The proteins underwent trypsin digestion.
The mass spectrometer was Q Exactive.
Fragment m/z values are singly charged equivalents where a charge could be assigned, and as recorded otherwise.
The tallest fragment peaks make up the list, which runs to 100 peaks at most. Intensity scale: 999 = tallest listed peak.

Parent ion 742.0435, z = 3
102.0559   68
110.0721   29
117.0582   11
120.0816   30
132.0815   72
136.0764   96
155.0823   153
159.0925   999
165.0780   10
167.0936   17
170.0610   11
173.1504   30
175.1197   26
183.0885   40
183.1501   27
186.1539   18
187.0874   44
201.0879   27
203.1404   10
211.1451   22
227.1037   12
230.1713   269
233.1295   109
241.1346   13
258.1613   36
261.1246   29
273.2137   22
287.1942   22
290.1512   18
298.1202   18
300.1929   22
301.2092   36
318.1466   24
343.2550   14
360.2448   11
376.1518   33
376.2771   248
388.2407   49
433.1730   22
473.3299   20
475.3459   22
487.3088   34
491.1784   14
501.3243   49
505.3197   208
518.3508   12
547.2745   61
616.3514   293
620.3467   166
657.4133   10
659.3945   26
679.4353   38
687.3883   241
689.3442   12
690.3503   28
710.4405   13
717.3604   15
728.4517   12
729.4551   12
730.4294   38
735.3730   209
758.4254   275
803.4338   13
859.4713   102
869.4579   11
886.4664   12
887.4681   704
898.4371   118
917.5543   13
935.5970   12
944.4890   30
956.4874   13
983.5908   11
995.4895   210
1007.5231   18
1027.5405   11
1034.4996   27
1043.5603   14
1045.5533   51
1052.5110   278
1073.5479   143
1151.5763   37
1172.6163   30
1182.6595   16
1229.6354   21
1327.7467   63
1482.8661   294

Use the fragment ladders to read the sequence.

The precursor ion (m/z 742.0435, charge 3+) has a neutral mass of 2223.109 Da.

y ladder as read from the C-terminus, with water plus a proton (19.018) as the base:
y1 376.2771: +357.2593 = K(+229.16)
y2 505.3197: +129.0426 = E
y3 620.3467: +115.0270 = D
y4 735.3730: +115.0263 = D
y5 898.4371: +163.0641 = Y
y6 995.4895: +97.0524 = P
y7 1052.5110: +57.0215 = G
y8 1151.5763: +99.0653 = V
What is left from the last y ion to MH+: 1072.54 = an unassigned stretch

From the N-terminus, the b series, with one proton (1.007) as its origin:
b1 287.1942: +286.1869 = G with the terminal +229.16
b2 388.2407: +101.0465 = T
b3 501.3243: +113.0836 = L/I
b4 616.3514: +115.0271 = D
b5 687.3883: +71.0369 = A
b6 758.4254: +71.0371 = A
b7 887.4681: +129.0427 = E
b8 1073.5479: +186.0798 = W
b9 1172.6163: +99.0684 = V
b10 1229.6354: +57.0191 = G

It matches [TMT6plex]-GTIDAAEWVGPYDDEK[TMT6plex], which is 2223.110 Da by calculation. Caveat: nothing in these steps tells L from I.

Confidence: 99%
Annotation:
159.0925  W immonium
887.4681  b7
616.3514  b4
1052.5110  y7
758.4254  b6
230.1713  whole tag
376.2771  y1
687.3883  b5
995.4895  y6
735.3730  y4
505.3197  y2
620.3467  y3
155.0823  internal GP
1073.5479  b8
898.4371  y5
233.1295  internal PY-CO
859.4713  a7
136.0764  Y immonium
102.0559  E immonium
1045.5533  a8
388.2407  b2
501.3243  b3
730.4294  a6
1151.5763  y8
487.3088  y2-H2O
376.1518  internal PYD
1172.6163  b9
261.1246  internal PY
1034.4996  y7-H2O
201.0879  internal AE
659.3945  a5
318.1466  internal GPY
287.1942  b1
433.1730  internal GPYD
1229.6354  b10
473.3299  a3
717.3604  y4-H2O
491.1784  internal PYDD
869.4579  b7-H2O
360.2448  a2